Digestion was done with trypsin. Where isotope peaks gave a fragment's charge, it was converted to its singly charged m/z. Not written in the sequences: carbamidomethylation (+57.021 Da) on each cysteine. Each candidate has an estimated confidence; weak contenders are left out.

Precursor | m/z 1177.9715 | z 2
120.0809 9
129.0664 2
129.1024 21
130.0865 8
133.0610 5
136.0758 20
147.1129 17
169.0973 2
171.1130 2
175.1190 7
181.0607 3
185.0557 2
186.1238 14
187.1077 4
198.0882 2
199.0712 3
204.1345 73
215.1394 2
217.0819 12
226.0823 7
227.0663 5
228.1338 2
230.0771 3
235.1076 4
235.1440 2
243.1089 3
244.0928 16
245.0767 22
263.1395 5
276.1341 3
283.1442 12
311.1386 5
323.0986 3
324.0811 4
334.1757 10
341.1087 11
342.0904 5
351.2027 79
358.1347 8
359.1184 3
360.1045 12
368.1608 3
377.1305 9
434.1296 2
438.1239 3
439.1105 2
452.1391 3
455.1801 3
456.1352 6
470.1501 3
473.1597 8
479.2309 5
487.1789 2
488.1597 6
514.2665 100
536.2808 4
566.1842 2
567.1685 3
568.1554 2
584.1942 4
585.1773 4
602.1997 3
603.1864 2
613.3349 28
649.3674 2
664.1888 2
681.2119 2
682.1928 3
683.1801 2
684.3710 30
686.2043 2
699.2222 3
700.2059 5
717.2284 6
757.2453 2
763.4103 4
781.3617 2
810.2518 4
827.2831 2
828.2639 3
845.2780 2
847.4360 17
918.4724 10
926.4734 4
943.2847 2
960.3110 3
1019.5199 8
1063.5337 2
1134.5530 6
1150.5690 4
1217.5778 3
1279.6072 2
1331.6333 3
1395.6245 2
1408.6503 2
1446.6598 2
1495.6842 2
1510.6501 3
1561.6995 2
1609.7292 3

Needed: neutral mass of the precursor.
In daltons, 2353.928, from (m/z − 1.00728) × 2.

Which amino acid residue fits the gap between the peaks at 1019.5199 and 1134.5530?
The spacing of 115.0331 matches aspartate (D), whose residue mass is 115.0269.

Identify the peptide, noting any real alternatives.
DEDQNDQDNM[+15.9949]DTAYAVYFGK, 99%

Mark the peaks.
- 120.0809: imm. F
- 129.1024: y1-H2O
- 130.0865: y1-NH3
- 136.0758: imm. Y
- 147.1129: y1
- 171.1130: int. AV
- 186.1238: y2-H2O
- 187.1077: y2-NH3
- 204.1345: y2
- 217.0819: a2
- 227.0663: b2-H2O
- 230.0771: int. ND
- 235.1076: int. AY
- 235.1440: int. VY-CO
- 243.1089: int. QN
- 244.0928: int. DQ
- 245.0767: b2
- 263.1395: int. VY
- 283.1442: int. YF-CO
- 311.1386: int. YF
- 334.1757: y3-NH3
- 342.0904: b3-H2O
- 351.2027: y3
- 358.1347: int. DQN
- 359.1184: int. DQD
- 360.1045: b3
- 368.1608: int. YFG
- 470.1501: b4-H2O
- 473.1597: int. DQND
- 487.1789: int. EDQN
- 488.1597: b4
- 514.2665: y4
- 584.1942: b5-H2O
- 585.1773: b5-NH3
- 602.1997: b5
- 613.3349: y5
- 684.3710: y6
- 699.2222: b6-H2O
- 700.2059: b6-NH3
- 717.2284: b6
- 827.2831: b7-H2O
- 828.2639: b7-NH3
- 847.4360: y7
- 918.4724: y8
- 943.2847: b8-NH3
- 960.3110: b8
- 1019.5199: y9
- 1134.5530: y10
- 1217.5778: y11-CH4SO
- 1331.6333: y12-CH4SO
- 1395.6245: y12
- 1446.6598: y13-CH4SO
- 1510.6501: y13

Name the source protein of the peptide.
Conserved oligomeric Golgi complex subunit 3 (LOC118271542, A0A9R0F0V1, Spodoptera frugiperda), residues 250 to 269; it is shared, with other genes numbering 1.

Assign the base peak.
The m/z 514.2665 peak is y4, meaning the last 4 residues (YFGK), charge 1+.

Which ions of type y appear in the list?
y1, y2, y3, y4, y5, y6, y7, y8, y9, y10, y12 and y13.

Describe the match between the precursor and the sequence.
The m/z calculates to 1177.9713, so the error is +0.1 ppm.